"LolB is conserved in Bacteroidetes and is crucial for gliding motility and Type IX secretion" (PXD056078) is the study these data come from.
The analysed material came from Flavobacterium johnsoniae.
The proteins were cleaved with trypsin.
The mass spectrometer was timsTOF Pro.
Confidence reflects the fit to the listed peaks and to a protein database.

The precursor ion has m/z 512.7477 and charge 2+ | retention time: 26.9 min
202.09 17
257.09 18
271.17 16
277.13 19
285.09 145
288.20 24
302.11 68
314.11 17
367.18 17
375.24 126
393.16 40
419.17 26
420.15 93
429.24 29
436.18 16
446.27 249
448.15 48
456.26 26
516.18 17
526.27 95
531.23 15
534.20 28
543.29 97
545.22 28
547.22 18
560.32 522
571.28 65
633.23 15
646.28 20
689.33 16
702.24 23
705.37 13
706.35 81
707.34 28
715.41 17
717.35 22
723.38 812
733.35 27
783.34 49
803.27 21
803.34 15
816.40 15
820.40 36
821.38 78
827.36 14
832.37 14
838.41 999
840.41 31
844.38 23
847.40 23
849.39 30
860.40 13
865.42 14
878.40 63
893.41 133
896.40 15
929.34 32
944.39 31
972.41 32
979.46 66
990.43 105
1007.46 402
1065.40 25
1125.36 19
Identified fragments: 288.20 [y(2)], 375.24 [y(3)], 446.27 [y(4)], 560.32 [y(5)], 723.38 [y(6)], 838.41 [y(7)], 302.11 [b(2)], 271.17 [y(2)-NH3], 543.29 [y(5)-NH3], 705.37 [y(6)-H2O], 706.35 [y(6)-NH3], 820.40 [y(7)-H2O], 821.38 [y(7)-NH3], 633.23 [b(5)-NH3], 832.37 [b(7)-H2O]
Rank 1: WDYNASIR [very high]
Calculated mass: 1023.4774 Da
Precursor mass error: +3.4 ppm
Intensity explained: 60%
Bond coverage: 6 of 7
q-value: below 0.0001
Measured neutral mass: 1023.481 Da
Order not fixed by the main ion series: I7-R8